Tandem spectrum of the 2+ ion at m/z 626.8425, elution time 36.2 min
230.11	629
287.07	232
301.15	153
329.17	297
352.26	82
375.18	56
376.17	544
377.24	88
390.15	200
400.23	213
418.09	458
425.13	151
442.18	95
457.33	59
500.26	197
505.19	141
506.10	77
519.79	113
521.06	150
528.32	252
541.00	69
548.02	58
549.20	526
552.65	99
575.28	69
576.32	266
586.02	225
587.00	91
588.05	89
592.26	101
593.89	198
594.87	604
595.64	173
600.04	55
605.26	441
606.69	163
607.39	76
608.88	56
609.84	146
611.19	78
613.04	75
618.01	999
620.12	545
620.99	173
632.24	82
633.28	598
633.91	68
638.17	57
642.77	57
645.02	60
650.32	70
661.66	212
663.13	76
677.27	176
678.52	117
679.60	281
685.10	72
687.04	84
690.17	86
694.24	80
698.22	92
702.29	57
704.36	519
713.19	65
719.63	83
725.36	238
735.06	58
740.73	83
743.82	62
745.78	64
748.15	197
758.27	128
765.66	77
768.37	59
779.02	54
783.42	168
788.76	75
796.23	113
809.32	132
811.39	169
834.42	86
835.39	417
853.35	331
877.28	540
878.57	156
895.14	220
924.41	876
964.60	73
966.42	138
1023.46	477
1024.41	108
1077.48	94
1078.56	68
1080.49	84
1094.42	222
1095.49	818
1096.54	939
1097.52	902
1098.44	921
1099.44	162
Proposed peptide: [TMT6plex]-GMMAGAEK[TMT6plex]
ID confidence: 99%
Modified residues: a TMT 6/10/11-plex tag on the N-terminus and a TMT 6/10/11-plex tag on K8 | Formula: C47[13C]8H95N11[15N]2O15S2 | Share of listed intensity explained: 30% | Source protein: Antiviral innate immune response receptor RIG-I (RIGI, O95786) | Precursor neutral mass: 1251.670 Da | Order not shown by the fragments: none
Matched peaks: {"b1": 287.07, "y1": 376.17, "y1 iso1": 377.24, "a2": 390.15, "b2": 418.09, "y2": 505.19, "b3": 549.20, "y3": 576.32, "a4": 592.26, "prec-H2O²⁺": 618.01, "b4": 620.12, "b4 iso1": 620.99, "y4": 633.28, "b5": 677.27, "y5": 704.36, "y6": 835.39, "b7": 877.28, "y7": 966.42}

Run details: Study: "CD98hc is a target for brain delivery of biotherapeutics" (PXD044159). Organism(s): Homo sapiens. Protease for the digest: trypsin. Data were collected with CID fragmentation on Orbitrap Fusion. Low-resolution MS/MS; allow 0.5 m/z on fragment masses.